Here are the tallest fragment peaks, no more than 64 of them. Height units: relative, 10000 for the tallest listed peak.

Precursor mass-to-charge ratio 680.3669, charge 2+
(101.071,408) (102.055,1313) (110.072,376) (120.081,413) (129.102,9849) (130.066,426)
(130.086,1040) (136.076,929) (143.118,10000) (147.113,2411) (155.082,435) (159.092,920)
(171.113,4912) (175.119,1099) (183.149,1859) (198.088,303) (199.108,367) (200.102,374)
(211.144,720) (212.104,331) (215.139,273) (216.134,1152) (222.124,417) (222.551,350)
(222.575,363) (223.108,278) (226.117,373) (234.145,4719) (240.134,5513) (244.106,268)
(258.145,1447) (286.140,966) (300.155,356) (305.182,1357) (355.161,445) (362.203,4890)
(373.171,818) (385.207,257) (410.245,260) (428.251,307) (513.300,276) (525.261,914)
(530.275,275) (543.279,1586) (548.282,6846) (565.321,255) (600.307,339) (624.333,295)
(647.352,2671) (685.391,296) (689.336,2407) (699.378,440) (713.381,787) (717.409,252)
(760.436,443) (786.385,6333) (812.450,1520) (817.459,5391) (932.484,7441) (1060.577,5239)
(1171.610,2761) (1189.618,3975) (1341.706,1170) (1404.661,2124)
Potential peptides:
- GIEKDGLVWGASK, probability 0.99
PTMs: none
Formula: C61H98N16O19
Monoisotopic mass: 1358.7194 Da
Precursor mass error: -0.1 ppm
Share of listed intensity explained: 80%
From protein: Elongation factor 1-beta (BJF96_g4821, A0A2J8CWZ0)
Residues: 168-180
Protein's organism: Verticillium dahliae
Precursor neutral mass: 1358.719 Da
Order not shown by the fragments: G1-I2
Ions assigned: 147.113: y1, 234.145: y2, 305.182: y3, 362.203: y4, 548.282: y5, 647.352: y6, 760.436: y7, 817.459: y8, 932.484: y9, 1060.577: y10, 1189.618: y11, 171.113: b2, 300.155: b3, 428.251: b4, 543.279: b5, 713.381: b7, 812.450: b8, 129.102: y1-H2O, 130.086: y1-NH3, 216.134: y2-H2O, 530.275: y5-H2O, 1171.610: y11-H2O, 410.245: b4-H2O, 525.261: b5-H2O, 143.118: a2, 685.391: a7, 240.134: int(EK-H2O), 244.106: int(WG), 258.145: int(EK), 286.140: int(DGL), 355.161: int(EKD-H2O), 373.171: int(EKD), 385.207: int(DGLV), 102.055: immonium E, 159.092: immonium W

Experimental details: The sample comes from Verticillium dahliae JR2. Experimental condition: strain: JR2; material: mycelium; medium: simulated xylem medium; time: 2 days; extract: GFP pull-down eluate. The peptides come from proteins digested with trypsin. Measurements were performed with Q Exactive HF as the instrument. Multiply charged fragments may be listed at their singly charged m/z, since the data were charge-deconvoluted.